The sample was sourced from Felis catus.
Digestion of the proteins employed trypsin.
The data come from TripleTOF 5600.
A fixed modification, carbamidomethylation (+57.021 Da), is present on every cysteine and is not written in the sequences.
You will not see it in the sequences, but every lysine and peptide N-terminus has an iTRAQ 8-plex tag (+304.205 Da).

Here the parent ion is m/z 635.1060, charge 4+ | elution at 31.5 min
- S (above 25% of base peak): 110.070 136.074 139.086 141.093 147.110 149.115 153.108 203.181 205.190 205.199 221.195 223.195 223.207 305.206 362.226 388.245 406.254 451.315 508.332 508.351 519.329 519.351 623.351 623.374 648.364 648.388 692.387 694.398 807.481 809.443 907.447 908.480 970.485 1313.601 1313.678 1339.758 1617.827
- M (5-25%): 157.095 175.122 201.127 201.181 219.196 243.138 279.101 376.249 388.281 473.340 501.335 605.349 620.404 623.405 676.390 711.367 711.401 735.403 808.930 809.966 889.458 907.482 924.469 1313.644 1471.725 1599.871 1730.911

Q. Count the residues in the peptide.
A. Its length is 15 residues.

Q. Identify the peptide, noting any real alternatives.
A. TLESGDKYDIIADGK - 99%

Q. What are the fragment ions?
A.
- immonium Y, 136.074
- b1, 406.254
- y1, 451.315
- b2-H2O, 501.335
- y2, 508.332
- b2, 519.351
- y3-H2O, 605.349
- a3, 620.404
- y3, 623.374
- b3, 648.388
- y4-H2O, 676.390
- int SGDK, 692.387
- y4, 694.398
- y14^3, 711.401
- b4, 735.403
- y5, 807.481
- b9^2, 809.443
- b6-H2O, 889.458
- b6, 907.482
- b7, 1339.758
- b9-H2O, 1599.871
- b9, 1617.827
- b10, 1730.911

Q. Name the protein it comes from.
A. Titin (TTN, A0ABI8A553), residues 14733 to 14747.